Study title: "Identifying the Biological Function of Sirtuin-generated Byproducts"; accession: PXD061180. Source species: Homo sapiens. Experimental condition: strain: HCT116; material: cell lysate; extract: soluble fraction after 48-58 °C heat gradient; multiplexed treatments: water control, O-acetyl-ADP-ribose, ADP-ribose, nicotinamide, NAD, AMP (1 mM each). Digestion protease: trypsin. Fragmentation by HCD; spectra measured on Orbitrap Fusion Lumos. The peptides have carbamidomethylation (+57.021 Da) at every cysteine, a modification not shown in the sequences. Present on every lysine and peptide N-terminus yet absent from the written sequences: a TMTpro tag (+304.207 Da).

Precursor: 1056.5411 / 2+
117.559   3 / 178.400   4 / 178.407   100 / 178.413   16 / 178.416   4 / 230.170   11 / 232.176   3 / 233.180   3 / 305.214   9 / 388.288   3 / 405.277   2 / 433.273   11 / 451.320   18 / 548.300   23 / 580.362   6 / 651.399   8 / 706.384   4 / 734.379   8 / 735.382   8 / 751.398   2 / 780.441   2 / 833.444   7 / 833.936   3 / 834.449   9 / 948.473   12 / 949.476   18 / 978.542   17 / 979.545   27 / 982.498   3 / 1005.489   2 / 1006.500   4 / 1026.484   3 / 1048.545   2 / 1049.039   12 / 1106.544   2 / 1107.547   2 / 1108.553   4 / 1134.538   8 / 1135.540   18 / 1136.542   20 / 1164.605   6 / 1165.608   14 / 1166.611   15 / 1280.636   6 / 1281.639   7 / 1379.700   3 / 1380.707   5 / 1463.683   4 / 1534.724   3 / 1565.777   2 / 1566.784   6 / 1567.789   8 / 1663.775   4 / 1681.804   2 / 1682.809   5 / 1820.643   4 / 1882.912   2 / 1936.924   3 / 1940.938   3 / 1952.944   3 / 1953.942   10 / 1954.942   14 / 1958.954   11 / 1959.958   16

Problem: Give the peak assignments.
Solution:
305.214 → intact tag
405.277 → a1
433.273 → b1
451.320 → y1
548.300 → b2
580.362 → y2
651.399 → y3
706.384 → a3
734.379 → b3
780.441 → y4
833.444 → b4
948.473 → b5
978.542 → y6
1005.489 → b6
1106.544 → a7
1107.547 → a7 M+1
1134.538 → b7
1164.605 → y8

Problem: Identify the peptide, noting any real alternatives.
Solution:
#1 QDWVDGEPTEAEK (prob. 99%)

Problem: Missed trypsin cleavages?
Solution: It has none.

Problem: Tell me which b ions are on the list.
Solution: b1, b2, b3, b4, b5, b6 and b7.

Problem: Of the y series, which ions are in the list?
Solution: y1, y2, y3, y4, y6 and y8.